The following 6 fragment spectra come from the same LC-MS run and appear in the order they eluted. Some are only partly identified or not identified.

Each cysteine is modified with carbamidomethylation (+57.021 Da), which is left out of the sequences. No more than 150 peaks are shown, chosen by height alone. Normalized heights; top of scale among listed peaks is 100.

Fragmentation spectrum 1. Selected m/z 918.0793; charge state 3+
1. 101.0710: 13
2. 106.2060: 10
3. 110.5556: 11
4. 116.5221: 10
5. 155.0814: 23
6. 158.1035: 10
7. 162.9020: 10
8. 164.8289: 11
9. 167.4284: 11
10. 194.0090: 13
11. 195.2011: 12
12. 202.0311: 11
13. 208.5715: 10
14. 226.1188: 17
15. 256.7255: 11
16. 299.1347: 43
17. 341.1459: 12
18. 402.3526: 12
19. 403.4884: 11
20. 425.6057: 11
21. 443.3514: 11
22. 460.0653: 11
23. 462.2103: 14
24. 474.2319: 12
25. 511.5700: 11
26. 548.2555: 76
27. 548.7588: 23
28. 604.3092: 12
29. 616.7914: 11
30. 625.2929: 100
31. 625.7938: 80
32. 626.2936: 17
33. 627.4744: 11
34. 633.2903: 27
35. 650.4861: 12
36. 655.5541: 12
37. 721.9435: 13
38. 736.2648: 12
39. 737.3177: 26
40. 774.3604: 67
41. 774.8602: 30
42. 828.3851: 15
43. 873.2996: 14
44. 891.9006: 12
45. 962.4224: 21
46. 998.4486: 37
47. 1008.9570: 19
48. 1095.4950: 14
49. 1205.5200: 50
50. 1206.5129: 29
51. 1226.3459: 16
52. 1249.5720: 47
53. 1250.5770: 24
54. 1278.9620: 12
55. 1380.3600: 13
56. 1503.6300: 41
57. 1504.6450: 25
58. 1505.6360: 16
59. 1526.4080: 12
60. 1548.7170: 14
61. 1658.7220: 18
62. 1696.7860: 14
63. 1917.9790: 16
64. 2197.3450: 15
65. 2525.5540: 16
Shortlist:
- GPQGPDGQPGADGAP(ox)GQPGPP(ox)GPP(ox)GSP(ox)GER [very low]
Observed mass: 2751.216 Da
Interpreted peaks: 101.07 [Imm-Q], 155.08 [b2], 226.12 [internal PQ], 299.13 [internal P(ox)GQ], 341.15 [internal PGAD], 474.23 [y4], 548.26 [y11^2], 548.76 [y11^2 iso1], 616.79 [y13-NH3^2], 625.29 [y13^2], 625.79 [y13^2 iso1], 626.29 [y13^2 iso2], 737.32 [b8], 774.36 [y16^2], 774.86 [y16^2 iso1], 828.39 [y8], 962.42 [b11], 998.45 [y10], 1095.50 [y11], 1205.52 [b14], 1206.51 [b14 iso1], 1249.57 [y13], 1250.58 [y13 iso1], 1503.63 [b17], 1504.65 [b17 iso1], 1505.64 [b17 iso2], 1658.72 [y18-NH3]

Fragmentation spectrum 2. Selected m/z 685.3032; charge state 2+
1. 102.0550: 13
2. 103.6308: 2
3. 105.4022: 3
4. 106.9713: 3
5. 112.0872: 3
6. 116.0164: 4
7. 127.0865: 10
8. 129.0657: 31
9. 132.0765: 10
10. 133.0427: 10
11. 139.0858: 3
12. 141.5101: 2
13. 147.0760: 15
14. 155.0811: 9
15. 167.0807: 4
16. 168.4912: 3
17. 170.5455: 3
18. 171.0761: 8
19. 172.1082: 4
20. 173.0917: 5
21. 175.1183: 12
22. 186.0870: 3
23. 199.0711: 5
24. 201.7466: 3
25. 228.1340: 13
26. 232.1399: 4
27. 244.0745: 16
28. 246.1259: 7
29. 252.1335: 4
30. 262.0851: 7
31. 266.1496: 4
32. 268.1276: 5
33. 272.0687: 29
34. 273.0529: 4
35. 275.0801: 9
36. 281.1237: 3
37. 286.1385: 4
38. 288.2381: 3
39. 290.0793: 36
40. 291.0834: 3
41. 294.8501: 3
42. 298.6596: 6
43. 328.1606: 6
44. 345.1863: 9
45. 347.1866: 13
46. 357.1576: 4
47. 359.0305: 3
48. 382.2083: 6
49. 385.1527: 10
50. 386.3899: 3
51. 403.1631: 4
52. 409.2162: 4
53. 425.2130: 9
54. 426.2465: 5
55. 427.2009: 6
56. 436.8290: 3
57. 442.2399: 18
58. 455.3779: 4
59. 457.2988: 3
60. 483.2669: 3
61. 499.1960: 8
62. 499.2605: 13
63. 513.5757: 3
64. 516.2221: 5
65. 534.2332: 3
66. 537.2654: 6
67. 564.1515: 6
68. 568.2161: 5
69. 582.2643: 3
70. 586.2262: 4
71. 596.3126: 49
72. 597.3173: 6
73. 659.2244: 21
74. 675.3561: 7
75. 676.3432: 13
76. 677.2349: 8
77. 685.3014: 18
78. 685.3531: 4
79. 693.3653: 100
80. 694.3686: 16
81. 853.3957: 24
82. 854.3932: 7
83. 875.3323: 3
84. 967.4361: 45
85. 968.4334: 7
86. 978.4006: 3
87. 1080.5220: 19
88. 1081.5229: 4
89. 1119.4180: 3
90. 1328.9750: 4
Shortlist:
- ECINCPPGPP(ox)GR [moderate]
Observed mass: 1368.592 Da
Interpreted peaks: 102.06 [a1], 112.09 [Imm-R-NH3], 127.09 [internal PG-CO], 133.04 [Imm-C(cam)], 155.08 [internal PG], 171.08 [internal P(ox)G], 175.12 [y1], 228.13 [internal IN], 232.14 [y2], 252.13 [internal PPG], 262.09 [a2], 268.13 [internal GPP(ox)], 272.07 [b2-H2O], 275.08 [internal NC], 290.08 [b2], 291.08 [b2 iso1], 298.66 [y6^2], 328.16 [y3-NH3], 345.19 [y3], 347.19 [y7^2], 385.15 [b3-H2O], 403.16 [b3], 425.21 [y4-NH3], 427.20 [y8^2], 442.24 [y4], 499.20 [b4-H2O], 499.26 [y5], 596.31 [y6], 597.32 [y6 iso1], 659.22 [b5-H2O], 676.34 [y7-NH3], 677.23 [b5], 685.30 [precursor^2], 693.37 [y7], 694.37 [y7 iso1], 853.40 [y8], 854.39 [y8 iso1], 967.44 [y9], 968.43 [y9 iso1], 1080.52 [y10], 1081.52 [y10 iso1]

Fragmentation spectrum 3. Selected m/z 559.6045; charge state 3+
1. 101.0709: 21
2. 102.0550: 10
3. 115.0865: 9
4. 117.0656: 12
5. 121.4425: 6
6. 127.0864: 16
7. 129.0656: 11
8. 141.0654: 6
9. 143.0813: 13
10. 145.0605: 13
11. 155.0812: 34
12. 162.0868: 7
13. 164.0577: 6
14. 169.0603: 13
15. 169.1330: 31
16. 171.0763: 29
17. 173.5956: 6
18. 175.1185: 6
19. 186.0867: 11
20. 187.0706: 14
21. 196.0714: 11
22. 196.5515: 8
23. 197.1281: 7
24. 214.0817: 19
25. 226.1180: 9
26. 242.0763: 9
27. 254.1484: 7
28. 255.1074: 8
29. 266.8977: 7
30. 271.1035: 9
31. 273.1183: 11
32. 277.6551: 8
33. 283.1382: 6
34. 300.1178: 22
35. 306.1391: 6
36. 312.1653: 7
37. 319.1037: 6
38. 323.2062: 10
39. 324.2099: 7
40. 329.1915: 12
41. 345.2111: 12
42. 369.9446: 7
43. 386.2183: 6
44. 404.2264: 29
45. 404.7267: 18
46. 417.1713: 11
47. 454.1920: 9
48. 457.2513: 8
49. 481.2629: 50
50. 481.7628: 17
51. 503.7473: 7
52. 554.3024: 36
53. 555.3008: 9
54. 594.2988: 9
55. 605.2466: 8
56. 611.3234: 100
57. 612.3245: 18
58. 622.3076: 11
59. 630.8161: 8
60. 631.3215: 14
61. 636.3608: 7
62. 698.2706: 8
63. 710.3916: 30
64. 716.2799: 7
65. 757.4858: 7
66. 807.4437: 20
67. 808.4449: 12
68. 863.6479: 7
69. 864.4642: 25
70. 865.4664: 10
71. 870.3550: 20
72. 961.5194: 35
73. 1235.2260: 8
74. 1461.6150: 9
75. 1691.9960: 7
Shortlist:
- GSSGQP(ox)GEPGPVGPQGPR [moderate]
Observed mass: 1675.792 Da
Interpreted peaks: 101.07 [Imm-Q], 102.06 [Imm-E], 117.07 [a2], 127.09 [internal PG-CO], 143.08 [internal P(ox)G-CO], 145.06 [b2], 155.08 [internal PG], 169.06 [internal GE-H2O], 169.13 [internal PV-CO], 171.08 [internal P(ox)G], 175.12 [y1], 186.09 [internal GQ], 187.07 [internal GE], 197.13 [internal PV], 214.08 [b3-H2O], 226.12 [internal PQ], 254.15 [internal GPV], 255.11 [internal SGQ-H2O], 271.10 [b4-H2O], 273.12 [internal SGQ], 277.66 [y5^2], 283.14 [internal GPQ], 300.12 [internal P(ox)GE], 312.17 [y3-NH3], 329.19 [y3], 404.23 [y8^2], 404.73 [y8^2 iso1], 417.17 [b5], 454.19 [internal P(ox)GEPG], 457.25 [y4], 481.26 [y10^2], 481.76 [y10^2 iso1], 554.30 [y5], 555.30 [y5 iso1], 594.30 [y6-NH3], 611.32 [y6], 612.32 [y6 iso1], 622.31 [y13-NH3^2], 630.82 [y13^2], 698.27 [b8-H2O], 710.39 [y7], 716.28 [b8], 807.44 [y8], 808.44 [y8 iso1], 864.46 [y9], 865.47 [y9 iso1], 870.36 [b10], 961.52 [y10]

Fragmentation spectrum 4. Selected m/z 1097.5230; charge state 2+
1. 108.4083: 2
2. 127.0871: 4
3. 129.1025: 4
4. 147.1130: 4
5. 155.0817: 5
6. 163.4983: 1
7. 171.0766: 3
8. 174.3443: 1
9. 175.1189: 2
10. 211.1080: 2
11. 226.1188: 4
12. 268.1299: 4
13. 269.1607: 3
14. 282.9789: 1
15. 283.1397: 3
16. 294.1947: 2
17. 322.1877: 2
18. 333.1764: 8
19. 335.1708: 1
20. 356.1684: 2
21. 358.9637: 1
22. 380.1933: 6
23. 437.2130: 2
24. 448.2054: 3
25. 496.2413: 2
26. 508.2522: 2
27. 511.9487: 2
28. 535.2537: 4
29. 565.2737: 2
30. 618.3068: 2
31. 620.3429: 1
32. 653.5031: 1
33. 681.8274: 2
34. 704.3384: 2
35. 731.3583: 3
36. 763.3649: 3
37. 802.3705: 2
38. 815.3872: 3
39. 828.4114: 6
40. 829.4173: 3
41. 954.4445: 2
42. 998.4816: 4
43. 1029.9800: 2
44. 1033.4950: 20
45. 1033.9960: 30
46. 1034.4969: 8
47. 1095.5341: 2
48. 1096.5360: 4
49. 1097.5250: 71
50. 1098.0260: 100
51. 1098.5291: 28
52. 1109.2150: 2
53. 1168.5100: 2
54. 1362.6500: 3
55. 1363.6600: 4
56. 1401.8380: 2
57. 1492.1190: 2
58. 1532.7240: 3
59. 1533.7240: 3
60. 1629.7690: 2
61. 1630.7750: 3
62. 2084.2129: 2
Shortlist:
- GAPGPQGPP(ox)GPP(ox)GPP(ox)GPP(ox)GLDGEK [moderate]
Observed mass: 2193.031 Da
Interpreted peaks: 127.09 [internal PG-CO], 129.10 [y1-H2O], 147.11 [y1], 155.08 [internal PG], 171.08 [internal P(ox)G], 211.11 [internal PP(ox)], 226.12 [b3], 268.13 [internal GPP(ox)], 283.14 [b4], 333.18 [y3], 380.19 [b5], 437.21 [internal PGPQG], 448.21 [y4], 496.24 [internal PP(ox)GLD], 508.25 [b6], 535.25 [internal PP(ox)GPP(ox)G], 565.27 [b7], 618.31 [y6], 681.83 [y14^2], 731.36 [y7], 815.39 [y17^2], 828.41 [y8], 829.42 [y8 iso1], 998.48 [y10], 1033.50 [y22^2], 1034.00 [y22^2 iso1], 1034.50 [y22^2 iso2], 1095.53 [y11], 1097.53 [precursor^2], 1098.03 [precursor^2 iso1], 1098.53 [precursor^2 iso2], 1362.65 [y14], 1363.66 [y14 iso1], 1532.72 [y16], 1533.72 [y16 iso1], 1629.77 [y17], 1630.78 [y17 iso1]

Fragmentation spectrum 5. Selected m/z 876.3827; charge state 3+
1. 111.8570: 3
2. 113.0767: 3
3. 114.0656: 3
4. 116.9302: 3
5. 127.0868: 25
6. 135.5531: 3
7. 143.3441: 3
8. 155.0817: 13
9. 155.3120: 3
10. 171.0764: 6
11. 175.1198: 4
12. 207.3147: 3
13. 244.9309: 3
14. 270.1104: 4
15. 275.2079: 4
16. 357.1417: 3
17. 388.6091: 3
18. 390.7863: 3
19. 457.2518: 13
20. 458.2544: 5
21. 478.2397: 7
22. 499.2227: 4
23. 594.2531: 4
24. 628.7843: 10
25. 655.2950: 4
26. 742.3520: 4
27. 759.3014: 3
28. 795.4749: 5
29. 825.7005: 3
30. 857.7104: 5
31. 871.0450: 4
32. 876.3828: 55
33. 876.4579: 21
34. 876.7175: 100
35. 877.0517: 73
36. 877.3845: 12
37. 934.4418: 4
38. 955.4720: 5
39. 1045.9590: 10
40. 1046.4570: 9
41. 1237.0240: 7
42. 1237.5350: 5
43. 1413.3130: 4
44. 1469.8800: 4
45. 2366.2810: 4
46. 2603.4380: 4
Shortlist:
- GPP(ox)GPDGPP(ox)GPP(ox)GQDGEDGRP(ox)GDQGPR [very low]
Observed mass: 2626.126 Da
Interpreted peaks: 127.09 [a2], 155.08 [b2], 171.08 [internal P(ox)G], 175.12 [y1], 270.11 [internal GPD], 457.25 [y4], 458.25 [y4 iso1], 478.24 [y9^2], 594.25 [b7], 628.78 [y12^2], 742.35 [y7], 876.38 [precursor^3], 876.72 [precursor^3 iso1], 877.05 [precursor^3 iso2], 877.38 [precursor^3 iso3], 955.47 [y9], 1045.96 [y21^2], 1046.46 [y21^2 iso1], 1237.02 [y25^2], 1237.54 [y25^2 iso1]

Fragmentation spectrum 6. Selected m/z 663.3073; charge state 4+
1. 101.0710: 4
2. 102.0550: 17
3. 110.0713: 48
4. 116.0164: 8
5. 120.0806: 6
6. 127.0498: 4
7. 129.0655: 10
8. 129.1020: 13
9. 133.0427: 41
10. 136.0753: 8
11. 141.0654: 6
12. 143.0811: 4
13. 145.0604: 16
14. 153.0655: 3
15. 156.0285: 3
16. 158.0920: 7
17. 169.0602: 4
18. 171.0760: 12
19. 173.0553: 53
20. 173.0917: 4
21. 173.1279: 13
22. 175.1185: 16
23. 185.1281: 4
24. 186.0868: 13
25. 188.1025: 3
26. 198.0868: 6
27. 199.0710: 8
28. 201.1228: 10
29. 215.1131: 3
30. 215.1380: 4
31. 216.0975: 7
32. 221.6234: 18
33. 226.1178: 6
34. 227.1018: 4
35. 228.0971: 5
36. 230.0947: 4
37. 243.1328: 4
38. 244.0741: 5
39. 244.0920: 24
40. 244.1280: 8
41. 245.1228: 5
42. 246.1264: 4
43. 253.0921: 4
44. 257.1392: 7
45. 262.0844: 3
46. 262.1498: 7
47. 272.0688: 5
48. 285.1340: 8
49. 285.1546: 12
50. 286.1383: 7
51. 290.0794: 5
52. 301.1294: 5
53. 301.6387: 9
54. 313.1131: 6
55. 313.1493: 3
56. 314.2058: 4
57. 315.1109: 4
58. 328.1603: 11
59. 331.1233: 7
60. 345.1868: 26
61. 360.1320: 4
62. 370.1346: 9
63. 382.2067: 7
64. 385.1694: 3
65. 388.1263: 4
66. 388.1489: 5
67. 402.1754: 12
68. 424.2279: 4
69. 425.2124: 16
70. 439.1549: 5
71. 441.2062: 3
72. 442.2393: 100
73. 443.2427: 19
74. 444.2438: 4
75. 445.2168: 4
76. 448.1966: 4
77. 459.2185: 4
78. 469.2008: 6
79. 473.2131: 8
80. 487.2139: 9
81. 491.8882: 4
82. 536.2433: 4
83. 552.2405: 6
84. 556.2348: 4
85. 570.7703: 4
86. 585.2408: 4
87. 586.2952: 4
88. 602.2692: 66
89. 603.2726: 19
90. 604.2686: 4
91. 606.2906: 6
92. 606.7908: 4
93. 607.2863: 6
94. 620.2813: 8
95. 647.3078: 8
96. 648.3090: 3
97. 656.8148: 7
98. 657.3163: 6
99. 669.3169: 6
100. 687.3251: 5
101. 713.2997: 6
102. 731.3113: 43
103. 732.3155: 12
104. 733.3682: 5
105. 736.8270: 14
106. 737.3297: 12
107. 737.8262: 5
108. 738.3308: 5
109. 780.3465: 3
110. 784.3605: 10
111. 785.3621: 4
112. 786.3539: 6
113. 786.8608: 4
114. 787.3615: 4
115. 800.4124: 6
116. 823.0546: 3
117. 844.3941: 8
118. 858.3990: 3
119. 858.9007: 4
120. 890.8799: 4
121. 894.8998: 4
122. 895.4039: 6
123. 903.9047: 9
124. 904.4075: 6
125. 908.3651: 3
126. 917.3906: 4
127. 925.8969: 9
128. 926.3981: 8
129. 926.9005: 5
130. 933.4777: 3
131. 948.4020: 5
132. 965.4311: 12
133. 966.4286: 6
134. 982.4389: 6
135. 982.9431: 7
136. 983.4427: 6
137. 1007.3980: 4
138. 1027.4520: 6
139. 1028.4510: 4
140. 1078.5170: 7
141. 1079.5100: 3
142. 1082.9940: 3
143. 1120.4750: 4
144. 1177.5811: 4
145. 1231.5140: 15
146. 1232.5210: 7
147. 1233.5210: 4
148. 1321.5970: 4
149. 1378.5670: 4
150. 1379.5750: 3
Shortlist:
- DGASGVSLLATYHFP(ox)GGCIECPP(ox)GR [moderate]
Observed mass: 2649.200 Da
Interpreted peaks: 101.07 [internal GA-CO], 102.06 [Imm-E], 110.07 [Imm-H], 120.08 [Imm-F], 129.07 [internal GA], 133.04 [Imm-C(cam)], 136.08 [Imm-Y], 143.08 [internal P(ox)G-CO], 145.06 [a2], 158.09 [y1-NH3], 171.08 [internal P(ox)G], 173.06 [b2], 173.09 [internal AT], 173.13 [internal SL-CO], 175.12 [y1], 185.13 [internal LA], 201.12 [internal SL], 215.11 [y2-NH3], 215.14 [internal IE-CO], 216.10 [a3], 221.62 [y4^2], 226.12 [internal SGV-H2O], 228.10 [internal P(ox)GG], 243.13 [internal IE], 244.09 [b3], 244.13 [internal SGV], 257.14 [internal HF-CO], 262.08 [internal EC-CO], 272.07 [internal EC-H2O], 285.13 [internal HF], 290.08 [internal EC], 301.13 [internal YH], 301.64 [y5^2], 313.11 [b4-H2O], 314.21 [internal SLL], 328.16 [y3-NH3], 331.12 [b4], 345.19 [y3], 370.13 [b5-H2O], 388.13 [internal P(ox)GGC], 388.15 [b5], 402.18 [internal TYH], 424.23 [y4-H2O], 425.21 [y4-NH3], 442.24 [y4], 443.24 [y4 iso1], 444.24 [y4 iso2], 448.20 [internal YHF], 459.22 [a6], 469.20 [b6-H2O], 473.21 [internal ATYH], 487.21 [b6], 556.23 [b7-H2O], 585.24 [y5-NH3], 602.27 [y5], 603.27 [y5 iso1], 669.32 [b8-H2O], 687.33 [b8], 713.30 [y6-H2O], 731.31 [y6], 732.32 [y6 iso1], 800.41 [b9], 844.39 [y7], 894.90 [b18-H2O^2], 895.40 [b18-H2O^2 iso1], 903.90 [b18^2], 904.41 [b18^2 iso1], 917.39 [y16-NH3^2], 925.90 [y16^2], 926.40 [y16^2 iso1], 926.90 [y16^2 iso2], 982.44 [y17^2], 982.94 [y17^2 iso1], 983.44 [y17^2 iso2], 1231.51 [y11], 1232.52 [y11 iso1], 1233.52 [y11 iso2]

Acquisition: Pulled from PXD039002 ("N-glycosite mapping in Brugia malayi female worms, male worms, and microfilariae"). Sample origin: Brugia malayi. Conditions of this sample: material: whole worms; time: adult male; treatment: PNGase F deglycosylation in 18O water; extract: total tryptic peptides (no enrichment). The digest was prepared with trypsin. Mass spectrometer used: Q Exactive.